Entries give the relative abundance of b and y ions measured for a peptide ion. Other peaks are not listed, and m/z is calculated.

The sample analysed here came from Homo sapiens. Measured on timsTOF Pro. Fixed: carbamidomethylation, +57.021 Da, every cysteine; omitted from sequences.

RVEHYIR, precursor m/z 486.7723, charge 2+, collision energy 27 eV
1) (385.2194 699) "b3"
2) (522.2783 999) "b4"
3) (588.3253 200) "y4"
4) (685.3416 932) "b5"
5) (717.3679 649) "y5"
6) (798.4257 899) "b6"
7) (816.4363 183) "y6"

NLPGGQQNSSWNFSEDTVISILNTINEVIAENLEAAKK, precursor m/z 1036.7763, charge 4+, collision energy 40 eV
1) (228.1343 325) "b2"
2) (417.2820 325) "y4"
3) (567.2885 216) "b6"
4) (695.3471 350) "b7"
5) (809.3900 358) "b8"
6) (821.9542 258) "y15^2"
7) (878.9756 533) "y16^2"
8) (896.4221 591) "b9"
9) (902.4942 275) "y8"
10) (935.5176 674) "y17^2"
11) (983.4541 366) "b10"
12) (992.0597 308) "y18^2"
13) (1035.5757 250) "y19^2"
14) (1092.1177 999) "y20^2"
15) (1141.6520 158) "y21^2"
16) (1169.5334 375) "b11"
17) (1192.1758 391) "y22^2"
18) (1249.6892 175) "y23^2"
19) (1283.5763 266) "b12"
20) (1314.2106 325) "y24^2"
21) (1314.7263 441) "y12"
22) (1357.7266 475) "y25^2"
23) (1428.7693 150) "y13"
24) (1430.6448 75) "b13"
25) (1517.6768 166) "b14"

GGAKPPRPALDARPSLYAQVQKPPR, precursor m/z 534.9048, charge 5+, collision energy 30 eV
1) (272.1717 234) "y2"
2) (369.2245 370) "y3"
3) (411.2350 999) "b5"
4) (497.3195 260) "y4"
5) (508.2878 376) "b6"
6) (625.3780 279) "y5"
7) (644.3677 292) "b13^2"
8) (664.3889 143) "b7"
9) (692.3908 298) "y12^2"
10) (724.4464 513) "y6"
11) (770.4413 58) "y13^2"
12) (874.4838 58) "b17^2"
13) (923.5421 117) "y8"
14) (974.0316 221) "b19^2"
15) (1060.5898 337) "b11"
16) (1383.7743 143) "y12"

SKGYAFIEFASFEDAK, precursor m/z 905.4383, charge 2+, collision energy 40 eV
1) (216.1343 999) "b2"
2) (218.1499 371) "y2"
3) (333.1768 330) "y3"
4) (436.2191 182) "b4"
5) (462.2195 396) "y4"
6) (507.2562 941) "b5"
7) (609.2878 339) "y5"
8) (654.3246 545) "b6"
9) (696.3199 719) "y6"
10) (767.3570 173) "y7"
11) (767.4086 330) "b7"
12) (896.4512 421) "b8"
13) (914.4254 495) "y8"
14) (1043.4680 388) "y9"
15) (1043.5197 503) "b9"
16) (1114.5568 322) "b10"
17) (1156.5521 462) "y10"
18) (1201.5887 322) "b11"
19) (1303.6205 149) "y11"
20) (1348.6572 198) "b12"
21) (1374.6576 239) "y12"
22) (1594.7424 83) "y14"

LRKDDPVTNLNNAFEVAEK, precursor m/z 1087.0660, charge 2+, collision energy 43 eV
1) (446.2609 656) "y4"
2) (628.3413 999) "b5"
3) (722.3719 134) "y6"
4) (1248.6219 462) "y11"
5) (1545.7908 134) "y14"

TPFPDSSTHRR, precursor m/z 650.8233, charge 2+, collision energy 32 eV
1) (346.1761 999) "b3"
2) (443.2289 307) "b4"
3) (558.2559 676) "b5"
4) (645.2878 338) "b6"
5) (743.3907 338) "y6"
6) (955.4704 430) "y8"
7) (1102.5388 492) "y9"
8) (1126.5276 138) "b10"

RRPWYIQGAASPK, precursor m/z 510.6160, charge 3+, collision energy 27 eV
1) (244.1656 210) "y2"
2) (313.2095 433) "b2"
3) (380.2061 419) "b5^2"
4) (386.2216 699) "y8^2"
5) (402.2347 70) "y4"
6) (500.7774 587) "b7^2"
7) (529.2881 601) "b8^2"
8) (530.2933 140) "y6"
9) (564.8067 755) "b9^2"
10) (600.3253 999) "b10^2"
11) (609.3193 147) "y11^2"
12) (643.8412 999) "b11^2"
13) (658.3519 189) "y7"
14) (687.3699 161) "y12^2"
15) (759.4049 119) "b5"
16) (771.4359 133) "y8"
17) (872.4890 126) "b6"
18) (1057.5690 63) "b8"
19) (1120.5786 210) "y10"

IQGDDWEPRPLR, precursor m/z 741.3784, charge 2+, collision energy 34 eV
1) (288.2030 896) "y2"
2) (385.2558 672) "y3"
3) (414.1983 964) "b4"
4) (529.2253 999) "b5"
5) (638.4097 706) "y5"
6) (844.3472 172) "b7"
7) (953.5316 362) "y7"
8) (1183.5854 534) "y9"
9) (1307.6378 568) "b11"

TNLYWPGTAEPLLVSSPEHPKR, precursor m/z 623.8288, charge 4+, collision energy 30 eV
1) (269.1664 449) "y4^2"
2) (329.1819 422) "b3"
3) (382.2141 477) "y6^2"
4) (400.2667 458) "y3"
5) (425.7301 669) "y7^2"
6) (469.2462 632) "y8^2"
7) (492.2453 211) "b4"
8) (518.7803 715) "y9^2"
9) (537.3256 697) "y4"
10) (575.3224 101) "y10^2"
11) (631.8644 477) "y11^2"
12) (666.3682 504) "y5"
13) (678.3246 394) "b5"
14) (680.3908 999) "y12^2"
15) (744.9121 440) "y13^2"
16) (763.4210 293) "y6"
17) (780.4307 202) "y14^2"
18) (830.9545 440) "y15^2"
19) (850.4530 522) "y7"
20) (907.9916 550) "y17^2"
21) (933.4465 165) "b8"
22) (937.4850 192) "y8"
23) (1036.5535 220) "y9"
24) (1149.6375 82) "y10"
25) (1359.7743 82) "y12"

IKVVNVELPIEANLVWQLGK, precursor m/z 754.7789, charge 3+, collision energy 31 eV
1) (242.1863 234) "b2"
2) (317.2183 271) "y3"
3) (391.7422 660) "b7^2"
4) (440.3231 117) "b4"
5) (445.2769 253) "y4"
6) (448.2842 271) "b8^2"
7) (479.2794 376) "y8^2"
8) (496.8106 506) "b9^2"
9) (514.7980 999) "y9^2"
10) (553.3526 623) "b10^2"
11) (554.3661 426) "b5"
12) (617.8739 679) "b11^2"
13) (631.3562 672) "y5"
14) (653.3925 358) "b12^2"
15) (653.4344 154) "b6"
16) (684.3877 296) "y12^2"
17) (710.4139 117) "b13^2"
18) (730.4246 666) "y6"
19) (740.9297 364) "y13^2"
20) (766.9560 462) "b14^2"
21) (782.4771 166) "b7"
22) (816.4902 438) "b15^2"
23) (843.5087 370) "y7"
24) (895.5612 296) "b8"
25) (957.5516 302) "y8"
26) (973.5591 62) "b17^2"
27) (1028.5887 314) "y9"
28) (1030.1012 55) "b18^2"
29) (1105.6980 351) "b10"
30) (1157.6313 228) "y10"
31) (1234.7406 290) "b11"
32) (1270.7155 148) "y11"
33) (1367.7682 62) "y12"
34) (1480.8522 55) "y13"
35) (1631.9730 55) "b15"

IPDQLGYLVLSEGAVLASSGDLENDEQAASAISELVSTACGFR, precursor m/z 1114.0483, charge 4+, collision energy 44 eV
1) (322.1874 581) "y2"
2) (379.2088 432) "y3"
3) (539.2395 157) "y4"
4) (567.3137 447) "b5"
5) (610.2766 373) "y5"
6) (624.3351 328) "b6"
7) (670.3373 224) "y12^2"
8) (711.3243 492) "y6"
9) (787.3985 67) "b7"
10) (798.3563 999) "y7"
11) (897.4247 67) "y8"
12) (900.4825 276) "b8"
13) (999.5510 388) "b9"
14) (1010.5088 336) "y9"
15) (1063.4946 410) "y20^2"
16) (1112.6350 425) "b10"
17) (1128.0159 194) "y21^2"
18) (1139.5514 201) "y10"
19) (1184.5579 313) "y22^2"
20) (1226.5834 380) "y11"
21) (1270.5822 306) "y24^2"
22) (1314.0981 380) "y25^2"
23) (1328.7096 418) "b12"
24) (1339.6675 388) "y12"
25) (1357.6141 157) "y26^2"
26) (1385.7311 142) "b13"
27) (1393.1327 89) "y27^2"
28) (1410.7046 82) "y13"
29) (1449.6747 164) "y28^2"
30) (1456.7682 373) "b14"
31) (1497.7366 276) "y14"
32) (1555.8367 216) "b15"
33) (1568.7737 82) "y15"
34) (1627.7595 67) "y32^2"
35) (1639.8108 283) "y16"
36) (1668.9207 67) "b16"